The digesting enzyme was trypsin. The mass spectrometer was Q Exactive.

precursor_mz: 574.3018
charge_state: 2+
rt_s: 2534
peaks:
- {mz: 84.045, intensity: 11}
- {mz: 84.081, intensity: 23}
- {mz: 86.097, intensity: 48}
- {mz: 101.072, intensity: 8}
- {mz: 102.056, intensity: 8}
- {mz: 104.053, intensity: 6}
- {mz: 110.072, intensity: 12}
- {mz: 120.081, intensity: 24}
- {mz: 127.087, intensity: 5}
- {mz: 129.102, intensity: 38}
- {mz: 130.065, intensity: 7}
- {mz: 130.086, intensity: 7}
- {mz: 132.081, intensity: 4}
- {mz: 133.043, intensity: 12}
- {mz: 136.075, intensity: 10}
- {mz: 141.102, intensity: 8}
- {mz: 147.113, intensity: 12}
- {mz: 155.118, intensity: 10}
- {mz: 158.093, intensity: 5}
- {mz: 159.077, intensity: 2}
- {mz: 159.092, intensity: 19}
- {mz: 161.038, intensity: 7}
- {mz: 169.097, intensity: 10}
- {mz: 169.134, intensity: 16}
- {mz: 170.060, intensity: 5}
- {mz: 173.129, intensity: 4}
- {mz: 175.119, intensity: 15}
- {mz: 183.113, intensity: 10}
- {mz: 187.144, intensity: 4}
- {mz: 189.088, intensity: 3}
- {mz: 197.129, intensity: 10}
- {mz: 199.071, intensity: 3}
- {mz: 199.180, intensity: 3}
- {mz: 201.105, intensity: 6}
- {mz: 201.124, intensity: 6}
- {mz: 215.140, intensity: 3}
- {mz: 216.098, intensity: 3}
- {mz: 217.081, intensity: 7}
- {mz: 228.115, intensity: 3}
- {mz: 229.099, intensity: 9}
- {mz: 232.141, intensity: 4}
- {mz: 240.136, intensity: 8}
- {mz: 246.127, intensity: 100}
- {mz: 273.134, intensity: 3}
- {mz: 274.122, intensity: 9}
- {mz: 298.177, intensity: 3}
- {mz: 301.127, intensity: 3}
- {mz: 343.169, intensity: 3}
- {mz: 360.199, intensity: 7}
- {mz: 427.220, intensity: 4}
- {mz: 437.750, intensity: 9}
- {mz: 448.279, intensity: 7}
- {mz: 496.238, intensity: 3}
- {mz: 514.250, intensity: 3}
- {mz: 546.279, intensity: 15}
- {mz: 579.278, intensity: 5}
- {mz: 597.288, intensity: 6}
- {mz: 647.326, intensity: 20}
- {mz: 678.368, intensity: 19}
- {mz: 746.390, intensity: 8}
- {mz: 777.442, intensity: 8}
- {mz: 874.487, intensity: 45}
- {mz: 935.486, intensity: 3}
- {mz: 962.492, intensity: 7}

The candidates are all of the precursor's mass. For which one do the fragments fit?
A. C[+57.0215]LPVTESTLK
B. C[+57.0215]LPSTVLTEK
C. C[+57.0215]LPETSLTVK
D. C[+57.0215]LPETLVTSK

Best fit: A
Matched fragment ions of the b and y series: 7 for A, 5 for B, 5 for C and 5 for D.

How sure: probable, 90%
Fragment ions:
84.045 → immonium E-H2O
84.081 → immonium K-NH3
86.097 → immonium L/I
102.056 → immonium E
129.102 → y1-H2O
130.086 → y1-NH3
133.043 → a1
147.113 → y1
246.127 → a2
274.122 → b2
298.177 → int(PVT)
427.220 → int(PVTE)
437.750 → y8^2
448.279 → y4
514.250 → int(PVTES)
678.368 → y6
777.442 → y7
874.487 → y8